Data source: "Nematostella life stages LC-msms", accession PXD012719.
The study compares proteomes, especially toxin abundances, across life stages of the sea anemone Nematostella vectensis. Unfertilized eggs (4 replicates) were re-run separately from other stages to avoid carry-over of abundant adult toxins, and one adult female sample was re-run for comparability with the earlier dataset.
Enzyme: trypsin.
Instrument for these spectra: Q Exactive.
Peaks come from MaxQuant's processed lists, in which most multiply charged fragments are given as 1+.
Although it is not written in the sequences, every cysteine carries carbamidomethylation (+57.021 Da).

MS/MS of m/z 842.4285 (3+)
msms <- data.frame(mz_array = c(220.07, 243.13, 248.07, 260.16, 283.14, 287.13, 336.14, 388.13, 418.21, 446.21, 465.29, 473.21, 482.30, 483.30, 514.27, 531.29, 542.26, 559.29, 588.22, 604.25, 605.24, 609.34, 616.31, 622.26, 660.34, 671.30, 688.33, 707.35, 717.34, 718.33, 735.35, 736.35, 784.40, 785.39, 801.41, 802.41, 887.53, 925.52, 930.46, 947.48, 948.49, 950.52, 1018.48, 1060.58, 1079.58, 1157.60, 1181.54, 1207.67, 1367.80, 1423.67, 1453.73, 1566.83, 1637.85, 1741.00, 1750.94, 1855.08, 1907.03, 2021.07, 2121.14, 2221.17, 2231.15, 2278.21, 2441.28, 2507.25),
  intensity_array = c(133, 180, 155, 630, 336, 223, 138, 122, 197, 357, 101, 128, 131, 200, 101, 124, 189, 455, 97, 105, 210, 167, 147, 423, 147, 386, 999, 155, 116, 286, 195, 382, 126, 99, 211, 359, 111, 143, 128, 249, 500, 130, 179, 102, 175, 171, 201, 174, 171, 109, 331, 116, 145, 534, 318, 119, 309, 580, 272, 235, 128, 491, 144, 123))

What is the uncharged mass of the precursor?
The m/z less the proton mass (1.00728), all multiplied by 3, is 2524.264 Da.

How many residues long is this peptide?
It has 23 residues.

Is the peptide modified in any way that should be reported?
No, none.

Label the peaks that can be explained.
220.07 a2 | 248.07 b2 | 388.13 b4-H2O | 531.29 y9-H2O++ | 609.34 y5 | 925.52 y16++ | 950.52 y8 | 1060.58 y19++ | 1079.58 y9 | 1207.67 y10 | 1453.73 y12 | 1566.83 y13 | 1637.85 y14 | 1750.94 y15 | 1907.03 y17 | 2021.07 y18 | 2221.17 y20 | 2278.21 y21

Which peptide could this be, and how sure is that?
1. CSGTVNGVLALMDKEDLLSYIAR (confident, 99%)